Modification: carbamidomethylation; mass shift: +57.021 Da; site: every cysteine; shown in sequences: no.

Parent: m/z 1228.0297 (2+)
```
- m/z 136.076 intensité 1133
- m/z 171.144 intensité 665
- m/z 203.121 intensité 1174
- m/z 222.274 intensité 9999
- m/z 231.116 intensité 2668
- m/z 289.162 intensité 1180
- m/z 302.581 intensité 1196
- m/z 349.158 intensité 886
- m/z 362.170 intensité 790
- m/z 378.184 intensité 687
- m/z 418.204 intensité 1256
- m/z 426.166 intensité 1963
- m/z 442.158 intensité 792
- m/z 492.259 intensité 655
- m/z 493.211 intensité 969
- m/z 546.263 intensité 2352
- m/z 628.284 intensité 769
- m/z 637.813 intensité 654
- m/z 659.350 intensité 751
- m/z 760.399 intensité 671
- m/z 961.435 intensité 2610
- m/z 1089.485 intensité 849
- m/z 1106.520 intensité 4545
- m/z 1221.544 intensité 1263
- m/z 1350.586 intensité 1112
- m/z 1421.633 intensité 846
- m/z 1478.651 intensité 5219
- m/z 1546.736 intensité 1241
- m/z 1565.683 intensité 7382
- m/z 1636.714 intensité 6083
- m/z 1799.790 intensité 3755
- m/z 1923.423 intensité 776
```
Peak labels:
m/z 136.076: Y immonium
m/z 203.121: a2
m/z 231.116: b2
m/z 289.162: y2
m/z 362.170: internal VFD
m/z 378.184: b3
m/z 418.204: y3
m/z 426.166: internal FDY
m/z 442.158: internal DYY
m/z 493.211: b4
m/z 546.263: y4
m/z 659.350: y5
m/z 760.399: y6
m/z 961.435: y7-NH3
m/z 1089.485: y8-NH3
m/z 1106.520: y8
m/z 1221.544: y9
m/z 1350.586: y10
m/z 1421.633: y11
m/z 1478.651: y12
m/z 1565.683: y13
m/z 1636.714: y14
m/z 1799.790: y15
Top candidate: MVFDYYASGAEDQW[Dioxidation]TLQENR (strong, 90%)
Molecular formula: C107H151N27O38S | Monoisotopic mass: 2454.0434 Da | Precursor mass error: +0.6 ppm | Backbone bonds with an ion: 16 of 19 | Observed mass: 2454.045 Da | Residues the ladder does not order: M1-V2, Q13-W14, N19-R20

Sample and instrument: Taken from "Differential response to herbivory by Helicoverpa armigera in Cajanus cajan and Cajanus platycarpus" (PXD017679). The sample was sourced from Cajanus cajan. Sample details: material: leaf. Digestion was done with trypsin. Instrument for these spectra: Q Exactive HF.